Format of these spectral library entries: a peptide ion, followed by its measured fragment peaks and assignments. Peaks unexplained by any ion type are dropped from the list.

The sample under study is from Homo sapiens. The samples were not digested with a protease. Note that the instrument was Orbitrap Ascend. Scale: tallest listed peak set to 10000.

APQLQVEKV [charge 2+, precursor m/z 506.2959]
141.102:807 [a_2] 169.097:385 [b_2] 226.119:912 [int. PQ] 246.182:1042 [y_2]
297.156:372 [b_3] 339.203:564 [int. PQL] 357.214:478 [y_3-H2O] 375.224:609 [y_3]
410.240:407 [b_4] 462.264:572 [y_8-NH3++] 467.261:389 [int. PQLQ] 474.294:789 [y_4]
538.297:486 [b_5] 585.323:530 [y_5-NH3] 602.352:717 [y_5] 637.366:674 [b_6]
695.371:1003 [int. PQLQVE] 715.435:2122 [y_6] 749.384:306 [b_7-NH3] 766.409:1162 [b_7]
825.485:1281 [y_7-H2O] 826.470:1028 [y_7-NH3] 843.495:2366 [y_7] 940.547:10000 [y_8]
1011.586:4377 [parent]
Match confidence: 99%

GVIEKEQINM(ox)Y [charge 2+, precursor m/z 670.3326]
129.102:10000 [a_2] 136.076:6790 [immonium Y] 265.119:3072 [y_2-CH4SO] 270.182:2498 [b_3]
329.117:8210 [y_2] 443.159:7601 [y_3] 527.318:2827 [b_5] 784.419:4251 [b_7]
897.505:9857 [b_8] 941.445:4728 [y_7] 1011.546:2275 [b_9] 1053.462:5311 [y_8-NH3]
1070.486:8411 [y_8] 1183.567:6855 [y_9]
Match confidence: 99%

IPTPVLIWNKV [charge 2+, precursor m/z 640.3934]
159.092:620 [immonium W] 169.134:421 [int. PV-CO] 171.113:964 [int. PT-CO] 183.150:1097 [a_2]
197.129:432 [int. PV] 199.108:1202 [int. PT] 211.144:934 [b_2] 243.145:290 [int. NK]
246.181:721 [y_2] 301.130:208 [int. WN] 310.214:701 [int. PVL] 312.192:1344 [b_3]
360.224:374 [y_3] 395.230:435 [int. PTPV] 411.260:272 [int. TPVL] 423.297:480 [int. PVLI]
429.224:427 [int. WNK] 476.286:285 [y_8-NH3++] 508.314:673 [b_5] 546.303:1667 [y_4]
574.848:351 [y_10-H2O++] 593.405:205 [a_6] 603.387:383 [b_6-H2O] 609.378:197 [int. PVLIW]
621.397:1113 [b_6] 659.387:920 [y_5] 734.484:1273 [b_7] 772.474:1459 [y_6]
871.540:499 [y_7] 920.563:336 [b_8] 951.570:826 [y_8-NH3] 968.594:10000 [y_8]
1034.604:707 [b_9] 1051.630:1854 [y_9-H2O] 1052.612:312 [y_9-NH3] 1069.642:3735 [y_9]
1166.698:4863 [y_10] 1279.783:5859 [parent]
Match confidence: 99%

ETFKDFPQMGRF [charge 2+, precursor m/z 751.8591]
120.081:868 [immonium F] 213.087:210 [b_2-H2O] 226.119:172 [int. PQ] 276.170:712 [int. FK]
360.154:204 [b_3-H2O] 379.208:343 [y_3] 391.198:185 [int. FKD] 510.249:325 [y_4]
603.274:669 [b_5-H2O] 621.287:571 [b_5] 660.816:165 [b_11-NH3++] 687.341:176 [y_11++]
735.361:3328 [y_6] 743.356:654 [parent-NH3++] 768.356:257 [b_6] 882.431:3127 [y_7]
997.459:3335 [y_8] 1125.546:1794 [y_9] 1272.611:1331 [y_10] 1337.636:512 [b_11]
1355.646:543 [y_11-H2O] 1502.708:10000 [parent]
Match confidence: 99%